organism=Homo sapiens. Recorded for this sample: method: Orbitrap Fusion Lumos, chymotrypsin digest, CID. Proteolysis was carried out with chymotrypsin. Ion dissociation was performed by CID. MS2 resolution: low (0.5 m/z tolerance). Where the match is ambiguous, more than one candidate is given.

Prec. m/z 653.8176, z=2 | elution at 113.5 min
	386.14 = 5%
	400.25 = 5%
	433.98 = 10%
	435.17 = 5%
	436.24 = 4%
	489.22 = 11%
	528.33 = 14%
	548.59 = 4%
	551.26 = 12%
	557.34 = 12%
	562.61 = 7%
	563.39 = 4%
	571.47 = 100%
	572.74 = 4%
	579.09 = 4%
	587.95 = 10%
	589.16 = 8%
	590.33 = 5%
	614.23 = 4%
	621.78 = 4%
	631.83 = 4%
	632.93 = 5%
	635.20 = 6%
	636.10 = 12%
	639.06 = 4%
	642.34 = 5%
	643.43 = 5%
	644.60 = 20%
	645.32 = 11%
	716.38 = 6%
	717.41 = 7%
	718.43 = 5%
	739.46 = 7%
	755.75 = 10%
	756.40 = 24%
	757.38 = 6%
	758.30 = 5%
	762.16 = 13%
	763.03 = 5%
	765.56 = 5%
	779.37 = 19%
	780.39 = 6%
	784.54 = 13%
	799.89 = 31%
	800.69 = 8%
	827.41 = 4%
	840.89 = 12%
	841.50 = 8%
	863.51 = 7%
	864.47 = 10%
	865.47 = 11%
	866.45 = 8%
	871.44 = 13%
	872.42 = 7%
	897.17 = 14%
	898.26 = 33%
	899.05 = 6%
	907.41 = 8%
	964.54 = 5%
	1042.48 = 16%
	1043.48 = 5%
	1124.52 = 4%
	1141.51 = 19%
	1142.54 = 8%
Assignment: TNALQDLDGNVF
Conf.: 99%
Competing matches: none found
PTMs: none
Molecular formula: C56H87N15O21
Intensity explained: 27%
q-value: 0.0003
From protein: Leucine-rich repeat-containing protein 15 (LRRC15, Q8TF66)
Position in protein: 350-361
Taxon: Homo sapiens
Cleavage: one end was not made by the enzyme
Order not shown by the fragments: T1-L4, G9-N10
Interpreted peaks: 436.24 [y4], 551.26 [y5], 779.37 [y7], 907.41 [y8], 400.25 [b4], 528.33 [b5], 643.43 [b6], 756.40 [b7], 871.44 [b8], 1042.48 [b10], 1141.51 [b11], 739.46 [b7-NH3], 1124.52 [b11-NH3], 757.38 [b7 13C], 780.39 [y7 13C], 872.42 [b8 13C], 1043.48 [b10 13C], 1142.54 [b11 13C]